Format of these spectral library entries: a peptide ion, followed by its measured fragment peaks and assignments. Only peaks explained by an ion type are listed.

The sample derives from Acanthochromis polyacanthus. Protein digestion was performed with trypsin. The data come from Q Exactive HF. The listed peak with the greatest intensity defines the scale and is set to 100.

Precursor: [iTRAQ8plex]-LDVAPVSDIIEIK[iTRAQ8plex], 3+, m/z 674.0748
102.055	3	imm(E)
169.134	17	internal PV-CO
197.129	19	internal PV
215.139	8	internal IE-CO
243.133	14	internal IE
266.149	6	internal PVS-H2O
284.161	5	internal PVS
305.211	17	cleaved tag
399.187	33	internal PVSD
418.295	21	b1
451.316	75	y1
533.323	31	b2
564.400	42	y2
632.391	31	b3
693.445	29	y3
703.428	100	b4
806.528	23	y4
1101.607	57	b8
1214.685	11	b9
Probability correct: 0.99

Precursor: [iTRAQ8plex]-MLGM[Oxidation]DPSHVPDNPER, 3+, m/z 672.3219
102.055	5	imm(E)
110.071	100	imm(H)
175.119	40	y1
304.139	6	internal PSH-H2O
305.209	20	cleaved tag
322.150	9	internal PSH
401.211	8	y3
436.252	17	b1
498.230	6	y4-NH3
515.257	37	y4
549.332	8	b2
606.351	6	b3
710.305	5	y6-NH3
727.335	77	y6
826.400	15	y7
868.419	14	b5
1034.494	5	b7-H2O
1052.505	6	b7
1147.552	6	y10
Probability correct: 0.99

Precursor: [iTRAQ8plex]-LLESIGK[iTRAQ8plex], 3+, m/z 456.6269
102.055	23	imm(E)
305.211	29	cleaved tag
390.299	5	a1
418.295	100	b1
451.317	47	y1
503.384	4	a2
508.337	94	y2
531.378	44	b2
621.421	3	y3
660.422	30	b3
729.443	28	b4-H2O
747.453	18	b4
Probability correct: 0.99

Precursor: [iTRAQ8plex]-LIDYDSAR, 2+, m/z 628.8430
112.087	7	imm(R-NH3)
136.075	25	imm(Y)
158.093	22	y1-NH3
175.119	91	y1
305.210	33	cleaved tag
333.188	100	y3
390.299	8	a1
418.293	66	b1
531.380	9	b2
611.276	52	y5
646.405	19	b3
726.305	20	y6
809.474	18	b4
839.386	29	y7
Probability correct: 0.99